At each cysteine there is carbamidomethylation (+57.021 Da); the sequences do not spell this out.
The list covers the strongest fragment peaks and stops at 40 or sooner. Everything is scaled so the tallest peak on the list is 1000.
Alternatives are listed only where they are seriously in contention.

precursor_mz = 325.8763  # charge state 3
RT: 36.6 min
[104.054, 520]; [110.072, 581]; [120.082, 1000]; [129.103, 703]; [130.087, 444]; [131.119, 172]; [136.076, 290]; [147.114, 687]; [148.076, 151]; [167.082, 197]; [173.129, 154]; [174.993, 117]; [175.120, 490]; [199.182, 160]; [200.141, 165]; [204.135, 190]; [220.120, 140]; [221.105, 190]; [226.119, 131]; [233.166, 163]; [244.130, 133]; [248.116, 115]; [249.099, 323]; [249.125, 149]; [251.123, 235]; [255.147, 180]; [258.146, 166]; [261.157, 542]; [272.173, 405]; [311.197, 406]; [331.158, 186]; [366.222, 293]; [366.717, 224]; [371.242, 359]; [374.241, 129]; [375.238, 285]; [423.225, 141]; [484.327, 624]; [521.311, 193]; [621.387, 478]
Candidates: {"IIQHIVPR": "99%"}
Molecular formula: C45H78N14O10
Share of listed intensity explained: 32%
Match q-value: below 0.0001
Taxon: Candida albicans
Order taken from the database: I1-Q3
Peak assignments: 110.072 (imm. H) | 175.120 (y_1) | 199.182 (a_2) | 255.147 (y_2-NH3) | 272.173 (y_2) | 311.197 (y_5(2+)) | 366.717 (y_6-NH3(2+)) | 371.242 (y_3) | 484.327 (y_4) | 621.387 (y_5)

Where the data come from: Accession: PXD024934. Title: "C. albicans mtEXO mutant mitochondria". The sample comes from Candida albicans. Experimental condition: material: isolated mitochondria; extract: FASP trypsin digest. Digestion was done with trypsin. Which instrument and fragmentation? LTQ Orbitrap Elite and HCD.